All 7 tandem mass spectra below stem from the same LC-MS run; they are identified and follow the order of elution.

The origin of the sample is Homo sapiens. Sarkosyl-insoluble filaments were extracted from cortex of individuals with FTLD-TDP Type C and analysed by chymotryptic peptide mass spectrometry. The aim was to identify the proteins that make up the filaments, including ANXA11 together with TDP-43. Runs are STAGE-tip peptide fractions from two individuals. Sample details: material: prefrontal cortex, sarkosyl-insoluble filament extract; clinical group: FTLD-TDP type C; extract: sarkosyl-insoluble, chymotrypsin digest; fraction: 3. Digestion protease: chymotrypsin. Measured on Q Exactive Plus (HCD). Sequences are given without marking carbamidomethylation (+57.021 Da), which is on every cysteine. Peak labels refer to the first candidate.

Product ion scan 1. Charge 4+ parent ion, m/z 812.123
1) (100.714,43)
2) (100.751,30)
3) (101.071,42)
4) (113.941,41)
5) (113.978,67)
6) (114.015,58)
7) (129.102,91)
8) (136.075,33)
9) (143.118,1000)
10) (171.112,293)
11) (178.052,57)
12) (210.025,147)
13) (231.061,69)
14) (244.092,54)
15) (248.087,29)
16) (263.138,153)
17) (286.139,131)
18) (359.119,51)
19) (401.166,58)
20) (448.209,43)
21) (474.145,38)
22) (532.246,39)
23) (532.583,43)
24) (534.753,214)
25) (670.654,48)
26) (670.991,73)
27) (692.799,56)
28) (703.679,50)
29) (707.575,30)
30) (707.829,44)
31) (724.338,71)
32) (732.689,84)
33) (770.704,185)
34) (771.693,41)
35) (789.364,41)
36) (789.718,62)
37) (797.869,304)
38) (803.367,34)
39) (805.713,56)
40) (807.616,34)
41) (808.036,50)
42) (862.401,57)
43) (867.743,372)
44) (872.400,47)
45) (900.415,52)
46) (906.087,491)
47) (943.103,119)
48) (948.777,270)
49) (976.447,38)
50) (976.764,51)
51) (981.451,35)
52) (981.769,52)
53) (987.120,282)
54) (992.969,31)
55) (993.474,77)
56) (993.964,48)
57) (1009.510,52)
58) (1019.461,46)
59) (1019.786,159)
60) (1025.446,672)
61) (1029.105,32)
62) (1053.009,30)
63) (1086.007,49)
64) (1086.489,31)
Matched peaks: 534.75 (y9(2+)), 692.80 (y12(2+) +NSD), 797.87 (y14(2+) +PI), 532.25 (y14(3+)), 670.65 (y18(3+)), 703.68 (y19(3+) +V), 732.69 (y20(3+) +S), 770.70 (y21(3+) +N), 867.74 (y23(3+) +YQ), 906.09 (y24(3+) +D), 948.78 (y25(3+) +Q), 987.12 (y26(3+) +D), 1025.45 (y27(3+) +D), 171.11 (b2 +GI), 286.14 (b3 +D), 401.17 (b4 +D), 789.36 (y14-NH3(2+)), 143.12 (a2), 807.62 (precursor-NH3(4+)), 231.06 (internal-DD), 244.09 (internal-DQ), 359.12 (internal-DDQ), 474.15 (internal-DDQD), 101.07 (imm(Q)), 136.08 (imm(Y)), 532.58 (y14(3+) M+1), 670.99 (y18(3+) M+1)
Assignment: GIDDQDYQNSVTRSAPINSDSQGRCGTRF at M+1
Match probability: 0.90

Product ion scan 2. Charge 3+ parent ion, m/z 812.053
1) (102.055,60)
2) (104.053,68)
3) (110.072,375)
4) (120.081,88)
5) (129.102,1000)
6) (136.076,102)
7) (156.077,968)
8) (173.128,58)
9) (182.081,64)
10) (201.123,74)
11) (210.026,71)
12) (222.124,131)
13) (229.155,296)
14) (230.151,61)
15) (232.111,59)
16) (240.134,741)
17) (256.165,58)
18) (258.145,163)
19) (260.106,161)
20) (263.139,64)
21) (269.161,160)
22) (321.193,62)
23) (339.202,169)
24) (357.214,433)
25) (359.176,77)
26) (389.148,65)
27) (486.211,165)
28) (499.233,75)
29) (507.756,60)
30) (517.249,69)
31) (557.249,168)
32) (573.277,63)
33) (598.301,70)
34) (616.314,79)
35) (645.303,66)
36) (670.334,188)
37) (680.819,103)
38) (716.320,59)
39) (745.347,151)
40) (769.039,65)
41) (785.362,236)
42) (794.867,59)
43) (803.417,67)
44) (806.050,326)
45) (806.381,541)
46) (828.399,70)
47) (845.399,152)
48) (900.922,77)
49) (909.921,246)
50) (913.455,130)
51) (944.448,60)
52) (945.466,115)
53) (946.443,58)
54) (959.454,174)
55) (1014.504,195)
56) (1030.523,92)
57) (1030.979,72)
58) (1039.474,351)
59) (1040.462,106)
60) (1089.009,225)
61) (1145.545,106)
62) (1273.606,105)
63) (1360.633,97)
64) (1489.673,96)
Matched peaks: 156.08 (y1 +H), 269.16 (y2 +I), 486.21 (y4 +GC), 557.25 (y5 +A), 670.33 (y6 +L), 785.36 (y7 +D), 913.46 (y8 +K), 1014.50 (y9 +T), 507.76 (y9(2+)), 1145.55 (y10 +M), 573.28 (y10(2+)), 1273.61 (y12 +GA), 1360.63 (y13 +S), 680.82 (y13(2+)), 1489.67 (y14 +E), 845.40 (y16(2+) +TV), 909.92 (y17(2+) +E), 959.45 (y18(2+) +V), 1039.47 (y19(2+) +C), 1089.01 (y20(2+) +V), 769.04 (y21(3+) +K), 258.15 (b2 +EK), 357.21 (b3 +V), 517.25 (b4 +C), 616.31 (b5 +V), 745.35 (b6 +E), 945.47 (b8 +TV), 645.30 (b12(2+)), 900.92 (y17-H2O(2+)), 240.13 (b2-H2O), 339.20 (b3-H2O), 499.23 (b4-H2O), 598.30 (b5-H2O), 828.40 (b7-H2O), 102.06 (a1), 230.15 (a2), 806.05 (precursor-H2O(3+)), 806.38 (precursor-NH3(3+)), 173.13 (internal-TV-CO), 201.12 (internal-TV), 232.11 (internal-VC-CO), 260.11 (internal-VC), 359.18 (internal-VCV), 389.15 (internal-CVE), 104.05 (imm(M)), 110.07 (imm(H))
Assignment: EKVCVETVESGAMTKDLAGCIH
Match probability: 0.99

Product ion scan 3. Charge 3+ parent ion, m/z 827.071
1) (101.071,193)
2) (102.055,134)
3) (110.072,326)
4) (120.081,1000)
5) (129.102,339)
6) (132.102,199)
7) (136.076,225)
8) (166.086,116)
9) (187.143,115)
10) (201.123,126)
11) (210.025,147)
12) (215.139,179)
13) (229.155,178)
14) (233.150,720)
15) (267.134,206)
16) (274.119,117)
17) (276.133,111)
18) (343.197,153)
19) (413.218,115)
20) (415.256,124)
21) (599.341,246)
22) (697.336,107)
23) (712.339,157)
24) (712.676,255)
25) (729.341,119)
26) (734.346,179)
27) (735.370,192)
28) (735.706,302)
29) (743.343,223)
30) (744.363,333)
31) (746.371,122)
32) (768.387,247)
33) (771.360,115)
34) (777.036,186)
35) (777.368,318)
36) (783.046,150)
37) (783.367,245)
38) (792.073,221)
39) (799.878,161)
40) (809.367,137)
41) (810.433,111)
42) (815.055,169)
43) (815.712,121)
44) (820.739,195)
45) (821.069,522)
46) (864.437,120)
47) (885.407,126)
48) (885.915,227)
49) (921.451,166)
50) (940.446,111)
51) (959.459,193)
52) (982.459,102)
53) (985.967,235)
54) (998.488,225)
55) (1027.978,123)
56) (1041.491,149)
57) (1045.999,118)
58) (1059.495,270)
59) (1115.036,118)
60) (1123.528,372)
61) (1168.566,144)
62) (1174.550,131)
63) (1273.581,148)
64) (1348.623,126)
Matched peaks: 132.10 (y1 +L), 233.15 (y2 +T), 744.36 (b6), 959.46 (b8 +SQ), 1174.55 (b10 +TN), 1348.62 (b12 +SS), 743.34 (b13(2+) +H), 799.88 (b14(2+) +L), 921.45 (b16(2+) +KD), 985.97 (b17(2+) +E), 1059.50 (b18(2+) +F), 1123.53 (b19(2+) +Q), 215.14 (y2-H2O), 343.20 (y3-H2O), 734.35 (y6-H2O), 820.74 (precursor-H2O(3+)), 821.07 (precursor-NH3(3+)), 276.13 (internal-FQ), 101.07 (imm(Q)), 102.06 (imm(E)), 110.07 (imm(H)), 120.08 (imm(F))
Assignment: DMIRIDSQTNSSHLKDEFQTL at M+1
Match probability: 0.99

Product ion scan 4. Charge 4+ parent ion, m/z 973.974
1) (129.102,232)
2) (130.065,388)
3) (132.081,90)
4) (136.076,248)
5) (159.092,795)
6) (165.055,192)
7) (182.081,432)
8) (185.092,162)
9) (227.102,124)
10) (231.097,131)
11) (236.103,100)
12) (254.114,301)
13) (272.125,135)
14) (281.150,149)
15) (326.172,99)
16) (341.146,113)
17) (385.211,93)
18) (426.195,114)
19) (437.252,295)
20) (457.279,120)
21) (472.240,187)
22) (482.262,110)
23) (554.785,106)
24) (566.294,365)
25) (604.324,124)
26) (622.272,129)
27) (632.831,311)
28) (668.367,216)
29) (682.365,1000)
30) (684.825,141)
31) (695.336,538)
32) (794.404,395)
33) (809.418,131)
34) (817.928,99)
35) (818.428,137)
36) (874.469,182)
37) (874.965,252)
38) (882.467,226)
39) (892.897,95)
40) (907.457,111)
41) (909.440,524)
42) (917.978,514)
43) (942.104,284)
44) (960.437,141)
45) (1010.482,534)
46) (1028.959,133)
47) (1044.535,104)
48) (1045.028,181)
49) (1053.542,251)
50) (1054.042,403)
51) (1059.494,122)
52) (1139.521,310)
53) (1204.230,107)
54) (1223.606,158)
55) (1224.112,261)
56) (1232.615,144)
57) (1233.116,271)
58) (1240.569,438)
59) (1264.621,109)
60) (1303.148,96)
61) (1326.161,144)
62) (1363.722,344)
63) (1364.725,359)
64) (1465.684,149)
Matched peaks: 182.08 (y1 +Y), 281.15 (y2 +V), 437.25 (y3 +R), 566.29 (y4 +E), 695.34 (y5 +E), 794.40 (y6 +V), 909.44 (y7 +D), 1010.48 (y8 +T), 1139.52 (y9 +E), 1240.57 (y10 +T), 892.90 (y15(2+)), 457.28 (b4), 882.47 (b9), 554.79 (b11(2+) +PE), 604.32 (b12(2+) +V), 632.83 (b13(2+) +G), 1363.72 (b14 +V), 682.37 (b14(2+)), 817.93 (b17(2+) +PSS), 874.47 (b18(2+) +L), 917.98 (b19(2+) +S), 1053.54 (b22(2+) +PSS), 1232.62 (b26(2+)), 809.42 (b17-NH3(2+)), 1044.54 (b22-H2O(2+)), 1045.03 (b22-NH3(2+)), 1223.61 (b26-H2O(2+)), 1224.11 (b26-NH3(2+)), 185.09 (internal-PS), 227.10 (internal-EP), 231.10 (internal-TE), 254.11 (internal-AAE-H2O), 272.13 (internal-AAE), 326.17 (internal-PEV), 385.21 (internal-EVGV), 426.20 (internal-PGAAE), 472.24 (internal-PSSLS), 482.26 (internal-PEVGV), 136.08 (imm(Y)), 159.09 (imm(W)), 818.43 (b17(2+) M+1), 874.97 (b18(2+) M+1), 1054.04 (b22(2+) M+1), 1233.12 (b26(2+) M+1), 1364.73 (b14 M+1)
Assignment: KEAKPGAAEPEVGVPSSLSPSSPSSSWTETDVEERVY at M+3
Match probability: 0.99

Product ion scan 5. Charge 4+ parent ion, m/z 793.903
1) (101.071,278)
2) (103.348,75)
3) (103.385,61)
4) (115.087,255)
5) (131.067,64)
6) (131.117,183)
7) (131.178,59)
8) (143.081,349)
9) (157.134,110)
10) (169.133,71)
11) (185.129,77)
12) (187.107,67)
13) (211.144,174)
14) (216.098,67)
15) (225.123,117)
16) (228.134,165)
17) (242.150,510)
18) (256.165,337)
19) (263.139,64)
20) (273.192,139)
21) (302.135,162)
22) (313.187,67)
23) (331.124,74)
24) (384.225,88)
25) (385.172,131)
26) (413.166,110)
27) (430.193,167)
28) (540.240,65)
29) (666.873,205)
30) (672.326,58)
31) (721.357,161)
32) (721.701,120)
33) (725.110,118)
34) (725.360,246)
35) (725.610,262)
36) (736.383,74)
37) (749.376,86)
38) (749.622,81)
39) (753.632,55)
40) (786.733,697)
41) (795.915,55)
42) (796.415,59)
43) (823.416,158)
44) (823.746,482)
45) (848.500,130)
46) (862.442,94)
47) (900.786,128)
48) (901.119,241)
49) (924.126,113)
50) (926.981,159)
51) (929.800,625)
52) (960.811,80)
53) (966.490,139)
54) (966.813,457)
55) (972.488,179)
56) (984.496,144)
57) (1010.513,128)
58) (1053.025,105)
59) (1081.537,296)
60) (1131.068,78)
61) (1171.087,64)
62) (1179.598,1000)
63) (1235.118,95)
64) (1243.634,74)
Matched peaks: 848.50 (y7), 666.87 (y11(2+)), 795.92 (y13(2+) +EE), 926.98 (y15(2+) +YV), 984.50 (y16(2+) +D), 1053.03 (y17(2+) +H), 1081.54 (y18(2+) +G), 721.36 (y18(3+)), 1131.07 (y19(2+) +V), 1179.60 (y20(2+) +P), 786.73 (y20(3+)), 1243.63 (y21(2+) +Q), 862.44 (y22(3+) +V), 900.79 (y23(3+) +D), 929.80 (y24(3+) +S), 972.49 (y25(3+) +Q), 143.08 (b2 +AA), 256.17 (b3 +L), 384.23 (b4 +Q), 1171.09 (y20-NH3(2+)), 1235.12 (y21-NH3(2+)), 115.09 (a2), 157.13 (internal-AL-CO), 185.13 (internal-AL), 216.10 (internal-QS), 228.13 (internal-VQ), 242.15 (internal-LQ), 263.14 (internal-YV), 302.14 (internal-SDV), 313.19 (internal-ALQ), 331.12 (internal-QSD), 430.19 (internal-QSDV), 101.07 (imm(Q)), 796.42 (y13(2+) M+1), 901.12 (y23(3+) M+1)
Assignment: AALQSDVQPVGHDYVEEVRNDEGKVIRF at M+2
Match probability: 0.99

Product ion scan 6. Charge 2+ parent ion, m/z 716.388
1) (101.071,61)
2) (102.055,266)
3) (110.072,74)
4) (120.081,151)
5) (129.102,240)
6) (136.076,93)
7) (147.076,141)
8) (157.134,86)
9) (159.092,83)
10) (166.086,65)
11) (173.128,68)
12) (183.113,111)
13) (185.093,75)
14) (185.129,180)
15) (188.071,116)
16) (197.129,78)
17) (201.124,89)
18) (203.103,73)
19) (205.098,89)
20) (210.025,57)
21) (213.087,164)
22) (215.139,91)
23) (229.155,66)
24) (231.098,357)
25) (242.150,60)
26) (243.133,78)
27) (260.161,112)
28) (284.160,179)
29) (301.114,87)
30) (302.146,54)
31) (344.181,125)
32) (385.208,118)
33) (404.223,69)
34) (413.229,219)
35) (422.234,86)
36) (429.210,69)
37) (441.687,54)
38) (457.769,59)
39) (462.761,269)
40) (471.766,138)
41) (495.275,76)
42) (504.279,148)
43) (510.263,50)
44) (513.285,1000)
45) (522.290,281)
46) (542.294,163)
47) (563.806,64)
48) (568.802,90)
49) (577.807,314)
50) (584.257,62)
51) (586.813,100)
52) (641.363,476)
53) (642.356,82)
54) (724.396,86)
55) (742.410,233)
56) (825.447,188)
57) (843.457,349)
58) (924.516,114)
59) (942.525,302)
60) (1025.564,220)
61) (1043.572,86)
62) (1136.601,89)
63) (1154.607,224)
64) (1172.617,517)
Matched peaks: 147.08 (y2 +AG), 260.16 (y3 +I), 301.11 (b3 +N[+0.9840]GQ), 429.21 (b4 +K), 542.29 (b5 +L), 641.36 (b6 +V), 742.41 (b7 +T), 843.46 (b8 +T), 422.23 (b8(2+)), 942.53 (b9 +V), 471.77 (b9(2+)), 1043.57 (b10 +T), 522.29 (b10(2+)), 1172.62 (b11 +E), 586.81 (b11(2+)), 242.15 (y3-H2O), 724.40 (b7-H2O), 825.45 (b8-H2O), 413.23 (b8-H2O(2+)), 924.52 (b9-H2O), 462.76 (b9-H2O(2+)), 1025.56 (b10-H2O), 513.29 (b10-H2O(2+)), 1154.61 (b11-H2O), 577.81 (b11-H2O(2+)), 157.13 (internal-IA-CO), 173.13 (internal-VT-CO), 183.11 (internal-VT-H2O), 185.09 (internal-TT-H2O), 185.13 (internal-IA), 201.12 (internal-VT), 203.10 (internal-TT), 213.09 (internal-TE-H2O), 215.14 (internal-EI-CO), 231.10 (internal-TE), 243.13 (internal-EI), 344.18 (internal-TEI), 101.07 (imm(Q)), 102.06 (imm(E))
Assignment: N[+0.9840]GQKLVTTVTEIAG
Match probability: 0.98

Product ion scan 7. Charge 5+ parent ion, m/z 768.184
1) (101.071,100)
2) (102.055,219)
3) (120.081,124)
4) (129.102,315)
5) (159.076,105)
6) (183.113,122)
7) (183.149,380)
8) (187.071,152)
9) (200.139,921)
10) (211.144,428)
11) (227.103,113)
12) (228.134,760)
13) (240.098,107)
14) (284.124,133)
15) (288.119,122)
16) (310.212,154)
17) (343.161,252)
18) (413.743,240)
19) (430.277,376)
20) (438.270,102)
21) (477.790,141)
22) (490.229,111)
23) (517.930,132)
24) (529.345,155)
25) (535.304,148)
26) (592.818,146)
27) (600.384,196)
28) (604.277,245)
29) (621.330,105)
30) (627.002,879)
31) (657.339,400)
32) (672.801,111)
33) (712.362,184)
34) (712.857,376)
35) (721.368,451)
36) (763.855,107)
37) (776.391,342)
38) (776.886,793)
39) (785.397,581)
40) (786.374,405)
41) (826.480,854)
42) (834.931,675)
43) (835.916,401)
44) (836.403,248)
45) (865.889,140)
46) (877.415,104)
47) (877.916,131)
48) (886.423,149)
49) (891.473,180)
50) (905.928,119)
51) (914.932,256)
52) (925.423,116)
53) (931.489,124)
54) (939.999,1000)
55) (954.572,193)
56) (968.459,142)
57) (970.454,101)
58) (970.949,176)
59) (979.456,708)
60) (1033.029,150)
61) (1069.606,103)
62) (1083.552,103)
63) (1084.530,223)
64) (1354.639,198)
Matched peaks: 430.28 (y4), 529.35 (y5 +V), 600.38 (y6 +A), 826.48 (y8 +PE), 413.74 (y8(2+)), 954.57 (y9 +K), 477.79 (y9(2+)), 1069.61 (y10 +D), 535.30 (y10(2+)), 592.82 (y11(2+) +D), 657.34 (y12(2+) +E), 721.37 (y13(2+) +Q), 785.40 (y14(2+) +Q), 834.93 (y15(2+) +V), 891.47 (y16(2+) +L), 940.00 (y17(2+) +P), 627.00 (y17(3+)), 1033.03 (y19(2+) +GE), 1083.55 (y20(2+) +T), 228.13 (b2 +NL), 343.16 (b3 +D), 490.23 (b4 +F), 604.28 (b5 +N), 886.42 (b16(2+)), 914.93 (b17(2+) +G), 979.46 (b18(2+) +E), 1084.53 (b20(2+) +PL), 712.36 (y13-H2O(2+)), 712.86 (y13-NH3(2+)), 776.39 (y14-H2O(2+)), 776.89 (y14-NH3(2+)), 931.49 (y17-NH3(2+)), 877.42 (b16-H2O(2+)), 877.92 (b16-NH3(2+)), 905.93 (b17-H2O(2+)), 970.45 (b18-H2O(2+)), 970.95 (b18-NH3(2+)), 200.14 (a2), 159.08 (internal-TG), 183.15 (internal-PL-CO), 187.07 (internal-GE), 211.14 (internal-PL), 227.10 (internal-EP), 284.12 (internal-GEP), 288.12 (internal-TGE), 310.21 (internal-PLV), 438.27 (internal-PLVQ), 101.07 (imm(Q)), 102.06 (imm(E)), 120.08 (imm(F))
Assignment: NLDFNPPHVHGIDDVTGEPLVQQEDDKPEAVAARL at M+1
Match probability: 0.99